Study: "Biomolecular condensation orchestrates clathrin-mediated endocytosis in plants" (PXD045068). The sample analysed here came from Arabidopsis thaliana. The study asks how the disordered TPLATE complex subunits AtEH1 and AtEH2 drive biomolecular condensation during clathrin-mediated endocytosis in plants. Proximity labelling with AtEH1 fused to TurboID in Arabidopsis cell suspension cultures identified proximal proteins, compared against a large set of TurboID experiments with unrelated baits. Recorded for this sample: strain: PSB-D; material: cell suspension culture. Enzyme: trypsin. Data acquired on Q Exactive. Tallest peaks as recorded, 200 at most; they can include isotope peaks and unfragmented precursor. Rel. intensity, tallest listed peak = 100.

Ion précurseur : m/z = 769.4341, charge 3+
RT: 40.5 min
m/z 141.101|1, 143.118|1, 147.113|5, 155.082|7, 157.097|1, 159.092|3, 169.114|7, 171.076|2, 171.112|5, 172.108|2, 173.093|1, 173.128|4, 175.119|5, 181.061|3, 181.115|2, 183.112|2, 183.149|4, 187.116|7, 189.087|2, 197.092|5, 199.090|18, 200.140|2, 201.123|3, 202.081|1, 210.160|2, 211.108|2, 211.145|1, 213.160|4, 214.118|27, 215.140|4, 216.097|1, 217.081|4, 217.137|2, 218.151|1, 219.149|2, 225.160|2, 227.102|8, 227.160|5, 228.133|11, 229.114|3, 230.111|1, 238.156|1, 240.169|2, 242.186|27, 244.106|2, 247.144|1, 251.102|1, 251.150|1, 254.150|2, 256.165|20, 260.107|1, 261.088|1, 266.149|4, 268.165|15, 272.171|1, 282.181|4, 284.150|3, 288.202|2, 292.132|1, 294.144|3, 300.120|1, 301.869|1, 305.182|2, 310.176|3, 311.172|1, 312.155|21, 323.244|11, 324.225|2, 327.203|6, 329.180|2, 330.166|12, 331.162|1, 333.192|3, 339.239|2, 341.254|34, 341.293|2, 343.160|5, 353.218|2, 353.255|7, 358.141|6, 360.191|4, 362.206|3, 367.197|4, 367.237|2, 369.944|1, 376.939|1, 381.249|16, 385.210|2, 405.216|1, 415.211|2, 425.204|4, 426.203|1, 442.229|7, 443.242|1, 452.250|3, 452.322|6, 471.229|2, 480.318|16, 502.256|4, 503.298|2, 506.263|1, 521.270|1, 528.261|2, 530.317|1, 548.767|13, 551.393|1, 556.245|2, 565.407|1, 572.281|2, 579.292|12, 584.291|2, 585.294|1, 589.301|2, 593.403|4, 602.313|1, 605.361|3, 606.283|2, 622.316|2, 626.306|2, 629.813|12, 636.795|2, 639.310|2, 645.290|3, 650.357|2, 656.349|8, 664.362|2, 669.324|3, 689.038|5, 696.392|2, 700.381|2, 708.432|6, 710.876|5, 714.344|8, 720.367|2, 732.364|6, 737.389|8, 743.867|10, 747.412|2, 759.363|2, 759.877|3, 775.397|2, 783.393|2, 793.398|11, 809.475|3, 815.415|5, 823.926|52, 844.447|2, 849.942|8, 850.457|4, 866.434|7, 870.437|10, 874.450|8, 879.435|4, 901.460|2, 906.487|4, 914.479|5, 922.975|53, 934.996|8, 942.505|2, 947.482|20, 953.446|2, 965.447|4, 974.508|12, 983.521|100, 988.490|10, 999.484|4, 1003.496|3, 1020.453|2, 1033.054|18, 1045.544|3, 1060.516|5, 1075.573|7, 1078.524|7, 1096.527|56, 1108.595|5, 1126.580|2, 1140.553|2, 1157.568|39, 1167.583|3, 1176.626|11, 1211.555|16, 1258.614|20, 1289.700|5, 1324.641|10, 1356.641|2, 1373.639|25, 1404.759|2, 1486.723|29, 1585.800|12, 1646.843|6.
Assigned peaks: 175.119 = y1, 288.202 = y2, 503.298 = y4, 650.357 = y5, 737.389 = y6, 866.434 = y7, 1003.496 = y8, 502.256 = y8++, 1060.516 = y9, 1157.568 = y10, 579.292 = y10++, 1258.614 = y11, 629.813 = y11++, 1373.639 = y12, 1486.723 = y13, 743.867 = y13++, 1585.800 = y14, 793.398 = y14++, 849.942 = y15++, 906.487 = y16++, 934.996 = y17++, 983.521 = y18++, 1033.054 = y19++, 689.038 = y19+++, 242.186 = b2, 341.254 = b3, 720.367 = y6-NH3, 360.191 = y6-H2O++, 425.204 = y7-NH3++, 1140.553 = y10-NH3, 974.508 = y18-H2O++, 225.160 = b2-NH3, 323.244 = b3-H2O, 324.225 = b3-NH3, 211.145 = b4-NH3++, 254.150 = int(VPG), 268.165 = int(PGL), 311.172 = int(TNL-H2O), 312.155 = int(IDT-H2O), 329.180 = int(TNL), 330.166 = int(IDT), 381.249 = int(PGLL), 480.318 = int(PGLLV), 593.403 = int(PGLLVI)
First choice: LKVPGLLVIDTPGHESFTNLR [confident]
Mods: none | Elemental formula: C105H172N28O30 | Error: +0.5 ppm | Bond coverage: 18 of 20 | Precursor neutral mass: 2305.280 Da | Order taken from the database: L1-K2, T18-N19
Likely also present: VNLDPEGVFDFSAK (2+, m/z 769.38): 147.113 = y1, 214.118 = b2, 218.151 = y2, 305.182 = y3, 327.203 = b3, 442.229 = b4, 452.250 = y4, 714.344 = y6, 870.437 = y8, 1096.527 = y10, 1211.555 = y11, 1324.641 = y12